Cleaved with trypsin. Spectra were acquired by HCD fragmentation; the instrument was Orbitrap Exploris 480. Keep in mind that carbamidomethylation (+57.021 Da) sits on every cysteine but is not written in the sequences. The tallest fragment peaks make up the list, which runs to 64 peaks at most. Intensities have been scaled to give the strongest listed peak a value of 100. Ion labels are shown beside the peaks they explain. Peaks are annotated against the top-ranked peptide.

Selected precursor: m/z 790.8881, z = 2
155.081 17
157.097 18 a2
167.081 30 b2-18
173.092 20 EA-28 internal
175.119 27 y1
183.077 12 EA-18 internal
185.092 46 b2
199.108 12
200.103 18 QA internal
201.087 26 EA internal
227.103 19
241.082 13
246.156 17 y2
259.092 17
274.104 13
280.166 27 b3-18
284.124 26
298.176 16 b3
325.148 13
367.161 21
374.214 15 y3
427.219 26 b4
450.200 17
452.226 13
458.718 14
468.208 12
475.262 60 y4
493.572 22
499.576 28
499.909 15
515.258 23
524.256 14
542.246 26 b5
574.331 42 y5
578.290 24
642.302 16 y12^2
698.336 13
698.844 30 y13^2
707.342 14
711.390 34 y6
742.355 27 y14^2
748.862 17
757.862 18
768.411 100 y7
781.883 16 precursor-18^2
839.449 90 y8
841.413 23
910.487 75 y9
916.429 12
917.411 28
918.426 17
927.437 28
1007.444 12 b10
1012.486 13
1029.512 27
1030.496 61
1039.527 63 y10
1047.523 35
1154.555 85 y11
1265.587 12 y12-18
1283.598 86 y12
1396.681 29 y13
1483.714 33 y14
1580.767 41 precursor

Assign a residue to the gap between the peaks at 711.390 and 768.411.
With a residue mass of 57.021, glycine (G) matches the gap of 57.021.

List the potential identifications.
PSLEDEAAGHVTQAR
Match probability: 99%

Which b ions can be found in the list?
b2, b3, b4, b5 and b10.

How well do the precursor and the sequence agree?
The m/z should be 790.8868 in theory, so the error is +1.6 ppm.

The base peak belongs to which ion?
Peak at m/z 768.411, assigned y7: the last 7 residues (GHVTQAR), charge 1+.